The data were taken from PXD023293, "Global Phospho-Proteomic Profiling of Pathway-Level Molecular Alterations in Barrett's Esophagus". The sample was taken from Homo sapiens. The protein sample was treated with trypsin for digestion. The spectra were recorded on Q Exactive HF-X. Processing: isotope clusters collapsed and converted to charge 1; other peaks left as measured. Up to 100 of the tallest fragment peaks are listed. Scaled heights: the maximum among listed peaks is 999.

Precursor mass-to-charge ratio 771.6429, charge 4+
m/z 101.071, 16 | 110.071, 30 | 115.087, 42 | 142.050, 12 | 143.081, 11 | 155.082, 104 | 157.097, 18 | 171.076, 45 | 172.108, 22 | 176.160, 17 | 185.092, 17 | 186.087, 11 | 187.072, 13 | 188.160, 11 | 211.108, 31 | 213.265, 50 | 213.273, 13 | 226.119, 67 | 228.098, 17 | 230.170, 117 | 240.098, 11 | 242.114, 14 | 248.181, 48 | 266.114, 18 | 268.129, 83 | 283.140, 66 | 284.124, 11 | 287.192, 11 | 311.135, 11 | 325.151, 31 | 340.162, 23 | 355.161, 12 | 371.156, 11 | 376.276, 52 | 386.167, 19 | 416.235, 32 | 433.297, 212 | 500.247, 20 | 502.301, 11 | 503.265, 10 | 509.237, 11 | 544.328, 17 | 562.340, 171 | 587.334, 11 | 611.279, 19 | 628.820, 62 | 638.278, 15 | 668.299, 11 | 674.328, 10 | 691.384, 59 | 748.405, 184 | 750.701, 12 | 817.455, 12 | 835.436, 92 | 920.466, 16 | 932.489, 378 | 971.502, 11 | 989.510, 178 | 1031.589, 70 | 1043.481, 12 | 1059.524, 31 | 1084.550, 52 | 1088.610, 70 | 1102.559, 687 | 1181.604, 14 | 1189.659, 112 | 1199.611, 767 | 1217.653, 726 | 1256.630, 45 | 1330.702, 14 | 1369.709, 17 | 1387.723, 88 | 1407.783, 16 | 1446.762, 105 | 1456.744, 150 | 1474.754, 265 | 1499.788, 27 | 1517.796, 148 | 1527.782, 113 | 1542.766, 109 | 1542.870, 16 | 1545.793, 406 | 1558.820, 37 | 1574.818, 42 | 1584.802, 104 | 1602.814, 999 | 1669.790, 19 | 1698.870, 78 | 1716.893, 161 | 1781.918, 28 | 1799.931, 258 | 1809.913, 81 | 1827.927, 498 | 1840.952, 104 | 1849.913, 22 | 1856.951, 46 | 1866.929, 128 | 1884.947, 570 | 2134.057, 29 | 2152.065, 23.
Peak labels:
mz,ion
376.276,y1 +K(+229.16)
433.297,y2 +G
562.340,y3 +E
691.384,y4 +E
748.405,y5 +G
835.436,y6 +S
932.489,y7 +P
989.510,y8 +G
1102.559,y9 +P(+15.99)
1199.611,y10 +P
1256.630,y11 +G
628.820,y11²⁺
287.192,b1 +(+229.16)-G
416.235,b2 +E
503.265,b3 +S
674.328,b5 +GN
1031.589,b6 +K(+229.16)
1088.610,b7 +G
1217.653,b8 +E
1330.702,b9 +P(+15.99)
1387.723,b10 +G
1474.754,b11 +S
1545.793,b12 +A
1602.814,b13 +G
1827.927,b15 +PQ
1884.947,b16 +G
2152.065,b19 +PP(+15.99)G
544.328,y3-H2O
971.502,y8-H2O
1084.550,y9-H2O
1181.604,y10-H2O
1369.709,b10-H2O
1456.744,b11-H2O
1527.782,b12-H2O
1584.802,b13-H2O
1809.913,b15-H2O
2134.057,b19-H2O
1189.659,a8
1446.762,a11
1517.796,a12
1574.818,a13
1799.931,a15
1856.951,a16
143.081,int(P(+15.99)G-CO)
155.082,int(GP)
157.097,int(PS-CO)
171.076,int(P(+15.99)G)
185.092,int(PS)
186.087,int(QG)
187.072,int(GE)
211.108,int(PP(+15.99))
226.119,int(PQ)
242.114,int(GPS)
268.129,int(GPP(+15.99))
283.140,int(GPQ)
325.151,int(GPP(+15.99)G)
340.162,int(GPQG)
355.161,int(P(+15.99)GPS)
371.156,int(PSGE)
386.167,int(P(+15.99)GSAG)
509.237,int(PP(+15.99)GPSG)
101.071,Q immonium
230.170,tag ion
Potential peptides:
* (+229.16)-GESGNK(+229.16)GEP(+15.99)GSAGPQGPP(+15.99)GPSGEEGK(+229.16) - 0.90
Modifications: a TMT 6/10/11-plex tag on the N-terminus, a TMT 6/10/11-plex tag on K6, oxidation on P9, oxidation on P18 and a TMT 6/10/11-plex tag on K26; Chemical formula: C120[13C]12H210N33[15N]3O48; Monoisotopic mass: 3082.5412 Da; Share of listed intensity explained: 88%; Protein's organism: Homo sapiens; Observed mass: 3082.542 Da; Residues whose order the peaks leave open: G4-N5, P14-Q15